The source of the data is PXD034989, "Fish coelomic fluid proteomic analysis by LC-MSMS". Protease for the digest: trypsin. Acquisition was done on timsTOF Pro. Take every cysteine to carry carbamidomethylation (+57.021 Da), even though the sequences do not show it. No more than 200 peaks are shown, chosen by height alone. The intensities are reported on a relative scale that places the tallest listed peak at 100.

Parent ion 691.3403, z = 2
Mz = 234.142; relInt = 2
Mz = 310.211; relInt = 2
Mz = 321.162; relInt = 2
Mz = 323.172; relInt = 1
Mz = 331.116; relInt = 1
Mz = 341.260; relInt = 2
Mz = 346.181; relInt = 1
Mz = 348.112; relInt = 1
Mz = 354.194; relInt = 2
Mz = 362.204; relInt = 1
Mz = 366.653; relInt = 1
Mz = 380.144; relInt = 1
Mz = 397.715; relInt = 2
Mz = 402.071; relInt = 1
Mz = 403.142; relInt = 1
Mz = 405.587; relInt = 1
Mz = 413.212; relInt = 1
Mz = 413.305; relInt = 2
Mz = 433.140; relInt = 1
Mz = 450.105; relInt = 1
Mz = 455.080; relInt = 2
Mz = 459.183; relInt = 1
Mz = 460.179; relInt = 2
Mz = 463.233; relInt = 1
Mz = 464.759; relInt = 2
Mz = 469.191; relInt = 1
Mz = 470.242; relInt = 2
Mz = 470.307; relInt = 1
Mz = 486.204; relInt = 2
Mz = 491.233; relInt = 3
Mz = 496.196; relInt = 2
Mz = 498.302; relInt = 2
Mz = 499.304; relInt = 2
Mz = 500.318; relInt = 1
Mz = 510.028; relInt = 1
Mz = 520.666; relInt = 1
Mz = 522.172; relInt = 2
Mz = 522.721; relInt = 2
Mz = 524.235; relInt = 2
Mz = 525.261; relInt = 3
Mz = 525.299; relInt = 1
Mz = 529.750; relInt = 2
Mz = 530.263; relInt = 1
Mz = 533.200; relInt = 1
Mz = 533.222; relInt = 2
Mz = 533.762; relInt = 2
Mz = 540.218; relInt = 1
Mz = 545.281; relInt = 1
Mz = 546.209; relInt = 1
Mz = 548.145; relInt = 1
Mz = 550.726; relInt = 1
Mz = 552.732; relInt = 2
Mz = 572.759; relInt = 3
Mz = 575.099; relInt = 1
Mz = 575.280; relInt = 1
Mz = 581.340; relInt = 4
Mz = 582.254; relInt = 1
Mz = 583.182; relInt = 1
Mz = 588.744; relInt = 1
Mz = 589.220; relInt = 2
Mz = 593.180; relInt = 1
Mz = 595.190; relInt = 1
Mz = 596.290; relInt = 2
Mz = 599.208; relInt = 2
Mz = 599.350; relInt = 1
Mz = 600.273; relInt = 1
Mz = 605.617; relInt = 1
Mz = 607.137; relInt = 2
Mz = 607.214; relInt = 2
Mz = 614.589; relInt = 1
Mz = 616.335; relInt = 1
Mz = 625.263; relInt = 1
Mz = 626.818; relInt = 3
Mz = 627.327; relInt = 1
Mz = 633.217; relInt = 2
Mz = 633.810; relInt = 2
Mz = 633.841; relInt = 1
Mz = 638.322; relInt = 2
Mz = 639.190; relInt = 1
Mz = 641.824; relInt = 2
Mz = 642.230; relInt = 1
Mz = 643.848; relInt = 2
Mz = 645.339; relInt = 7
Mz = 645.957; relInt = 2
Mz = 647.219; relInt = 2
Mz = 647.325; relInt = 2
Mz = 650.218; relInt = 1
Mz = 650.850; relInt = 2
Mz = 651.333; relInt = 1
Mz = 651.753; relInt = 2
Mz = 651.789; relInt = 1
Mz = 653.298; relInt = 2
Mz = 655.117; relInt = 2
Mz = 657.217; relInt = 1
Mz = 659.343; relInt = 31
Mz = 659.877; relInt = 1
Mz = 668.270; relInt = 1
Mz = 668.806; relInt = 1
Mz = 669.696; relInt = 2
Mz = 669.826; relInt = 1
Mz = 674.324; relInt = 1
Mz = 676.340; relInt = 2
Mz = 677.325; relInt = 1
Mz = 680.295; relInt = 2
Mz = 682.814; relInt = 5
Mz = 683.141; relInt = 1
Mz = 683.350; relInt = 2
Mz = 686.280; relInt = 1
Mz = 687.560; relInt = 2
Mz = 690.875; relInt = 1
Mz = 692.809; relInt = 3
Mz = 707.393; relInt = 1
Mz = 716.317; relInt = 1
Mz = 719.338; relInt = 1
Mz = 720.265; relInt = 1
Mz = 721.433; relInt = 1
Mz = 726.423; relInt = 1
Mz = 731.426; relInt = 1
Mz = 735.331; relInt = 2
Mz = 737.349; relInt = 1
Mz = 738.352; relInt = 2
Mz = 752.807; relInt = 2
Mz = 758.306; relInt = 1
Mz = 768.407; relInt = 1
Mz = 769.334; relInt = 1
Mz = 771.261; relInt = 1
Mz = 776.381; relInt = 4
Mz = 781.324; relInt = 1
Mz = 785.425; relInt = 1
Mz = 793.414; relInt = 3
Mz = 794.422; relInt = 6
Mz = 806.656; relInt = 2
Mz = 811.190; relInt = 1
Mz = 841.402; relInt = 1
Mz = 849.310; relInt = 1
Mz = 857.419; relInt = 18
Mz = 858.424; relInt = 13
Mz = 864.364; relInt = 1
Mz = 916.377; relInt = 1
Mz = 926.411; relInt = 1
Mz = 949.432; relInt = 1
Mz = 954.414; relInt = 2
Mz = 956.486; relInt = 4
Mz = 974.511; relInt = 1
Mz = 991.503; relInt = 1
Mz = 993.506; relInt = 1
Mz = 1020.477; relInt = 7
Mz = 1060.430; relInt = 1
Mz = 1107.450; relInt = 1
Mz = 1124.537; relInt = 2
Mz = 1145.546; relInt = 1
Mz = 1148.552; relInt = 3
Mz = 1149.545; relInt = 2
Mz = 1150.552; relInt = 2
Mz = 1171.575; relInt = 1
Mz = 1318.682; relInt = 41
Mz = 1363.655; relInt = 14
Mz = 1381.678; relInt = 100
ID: RLVEM(+15.99)PDYQSK
Posterior probability: 90%
Monoisotopic mass: 1380.6708 Da | Precursor mass error: -3.4 ppm | Explained intensity: 43% | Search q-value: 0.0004 | Precursor neutral mass: 1380.666 Da | Order taken from the database: R1-E4, P6-D7, S10-K11
Matched peaks:
y2: 234.142
y3: 362.204
y4: 525.261
y6: 737.349
b4: 498.302
b5: 645.339
b5++: 323.172
b7: 857.419
b8: 1020.477
b9: 1148.552
y6-H2O: 719.338
b5-CH4SO: 581.340
b7-CH4SO: 793.414
b8-CH4SO: 956.486
b10-CH4SO: 1171.575
a3: 341.260
a4: 470.307
precursor-CH4SO++: 659.343
precursor: 1381.678
b7 M+1: 858.424